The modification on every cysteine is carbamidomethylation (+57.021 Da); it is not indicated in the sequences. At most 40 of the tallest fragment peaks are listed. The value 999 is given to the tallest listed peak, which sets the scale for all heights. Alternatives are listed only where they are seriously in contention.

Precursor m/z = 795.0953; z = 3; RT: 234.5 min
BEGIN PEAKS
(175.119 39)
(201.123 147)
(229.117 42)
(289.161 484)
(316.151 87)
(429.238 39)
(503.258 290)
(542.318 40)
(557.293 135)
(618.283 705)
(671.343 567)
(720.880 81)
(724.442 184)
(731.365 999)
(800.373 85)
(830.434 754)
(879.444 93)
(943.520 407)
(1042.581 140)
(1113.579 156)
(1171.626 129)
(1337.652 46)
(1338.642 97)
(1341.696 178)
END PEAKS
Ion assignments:
y6: 731.365
y7: 830.434
y5: 618.283
b12²⁺: 671.343
y2: 289.161
y8: 943.520
y4: 503.258
b12: 1341.696
b10: 1113.579
b2: 201.123
y9: 1042.581
b10²⁺: 557.293
y10: 1171.626
b3: 316.151
b13²⁺: 720.880
DI internal: 229.117
b5: 542.318
b4: 429.238
y1: 175.119
Candidate: VTDILKEGQEVEVLVLDVDNR
Confidence in the match: confident, 99%
Runners-up: -
Elemental formula: C103H175N27O37; Matched intensity: 91%; Bond coverage: 14 of 20; Source protein: Polyribonucleotide nucleotidyltransferase (pnp, Q88DW0); Organism: Pseudomonas putida; Precursor neutral mass: 2382.264 Da; Order not shown by the fragments: V1-T2, K6-E10, V18-D19

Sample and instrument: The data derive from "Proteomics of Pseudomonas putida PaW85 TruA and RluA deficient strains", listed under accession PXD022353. Species of origin: Pseudomonas putida KT2440. The proteins were cleaved with trypsin. The instrument was LTQ Orbitrap XL.